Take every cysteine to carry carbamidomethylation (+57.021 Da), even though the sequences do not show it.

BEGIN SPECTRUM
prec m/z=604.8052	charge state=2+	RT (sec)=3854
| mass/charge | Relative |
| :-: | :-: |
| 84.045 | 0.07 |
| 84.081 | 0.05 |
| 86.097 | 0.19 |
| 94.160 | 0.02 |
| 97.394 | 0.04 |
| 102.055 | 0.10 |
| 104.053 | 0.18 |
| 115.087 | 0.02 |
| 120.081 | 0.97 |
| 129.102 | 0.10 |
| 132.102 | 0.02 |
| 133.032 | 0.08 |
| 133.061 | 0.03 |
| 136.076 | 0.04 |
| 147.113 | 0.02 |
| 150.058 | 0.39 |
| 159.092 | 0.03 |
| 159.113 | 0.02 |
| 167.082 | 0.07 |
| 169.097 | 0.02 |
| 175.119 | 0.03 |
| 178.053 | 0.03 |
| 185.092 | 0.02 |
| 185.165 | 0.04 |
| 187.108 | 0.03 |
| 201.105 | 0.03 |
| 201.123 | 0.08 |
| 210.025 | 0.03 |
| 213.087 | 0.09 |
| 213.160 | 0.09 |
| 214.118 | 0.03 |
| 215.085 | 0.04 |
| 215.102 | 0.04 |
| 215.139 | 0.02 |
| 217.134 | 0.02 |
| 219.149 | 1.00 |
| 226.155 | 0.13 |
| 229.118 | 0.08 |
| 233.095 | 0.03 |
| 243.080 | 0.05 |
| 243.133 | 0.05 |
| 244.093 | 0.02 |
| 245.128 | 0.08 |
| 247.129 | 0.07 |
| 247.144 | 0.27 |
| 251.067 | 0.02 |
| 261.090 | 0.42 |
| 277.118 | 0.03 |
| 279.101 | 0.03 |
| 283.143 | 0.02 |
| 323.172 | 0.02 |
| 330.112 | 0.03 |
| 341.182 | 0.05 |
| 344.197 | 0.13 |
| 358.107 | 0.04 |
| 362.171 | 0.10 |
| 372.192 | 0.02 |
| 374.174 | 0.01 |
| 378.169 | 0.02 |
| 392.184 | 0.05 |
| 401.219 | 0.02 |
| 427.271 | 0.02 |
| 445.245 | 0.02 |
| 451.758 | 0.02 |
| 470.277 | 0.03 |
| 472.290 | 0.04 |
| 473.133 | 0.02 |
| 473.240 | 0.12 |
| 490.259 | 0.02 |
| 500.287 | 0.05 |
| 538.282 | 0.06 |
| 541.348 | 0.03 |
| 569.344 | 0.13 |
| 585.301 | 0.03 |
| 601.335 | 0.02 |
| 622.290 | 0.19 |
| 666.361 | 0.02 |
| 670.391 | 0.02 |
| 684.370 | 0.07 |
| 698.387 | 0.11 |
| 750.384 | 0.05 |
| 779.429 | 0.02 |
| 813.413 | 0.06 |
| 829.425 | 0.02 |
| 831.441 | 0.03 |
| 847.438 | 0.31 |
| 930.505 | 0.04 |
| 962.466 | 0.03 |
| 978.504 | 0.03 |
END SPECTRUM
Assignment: FVDPKPFVEM
Chance of being right: 99%
Mods: none
Precursor error: +0.9 ppm
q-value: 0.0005
Protein: Uncharacterized protein (PLOB_00033633, A0ABN8P0M1)
Location: 618-627
Taxon: Porites lobata
Termini: one end was not made by the enzyme
Fragment annotation:
| m/z | ion |
|---|---|
| 150.058 | y1 |
| 279.101 | y2 |
| 378.169 | y3 |
| 622.290 | y5 |
| 750.384 | y6 |
| 847.438 | y7 |
| 962.466 | y8 |
| 247.144 | b2 |
| 362.171 | b3 |
| 684.370 | b6 |
| 831.441 | b7 |
| 930.505 | b8 |
| 261.090 | y2-H2O |
| 829.425 | y7-H2O |
| 666.361 | b6-H2O |
| 219.149 | a2 |
| 185.092 | internal-DP-CO |
| 187.108 | internal-VD-CO |
| 201.123 | internal-VE-CO |
| 213.087 | internal-DP |
| 215.102 | internal-VD |
| 217.134 | internal-PF-CO |
| 226.155 | internal-PK |
| 229.118 | internal-VE |
| 245.128 | internal-PF |
| 341.182 | internal-DPK |
| 344.197 | internal-PFV |
| 470.277 | internal-PKPF |
| 472.290 | internal-KPFV |
| 473.240 | internal-PFVE |
| 569.344 | internal-PKPFV |
| 698.387 | internal-PKPFVE |
| 84.045 | imm(E-H2O) |
| 84.081 | imm(K-NH3) |
| 102.055 | imm(E) |
| 104.053 | imm(M) |
| 120.081 | imm(F) |

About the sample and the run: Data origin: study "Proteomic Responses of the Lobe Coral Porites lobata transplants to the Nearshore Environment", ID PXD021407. Species: Porites lobata. Sample conditions: material: coral fragment; extract: host S9 post-mitochondrial protein fraction, tryptic digest. Peptides were produced with trypsin as the protease. Acquisition details: instrument Q Exactive, fragmentation HCD.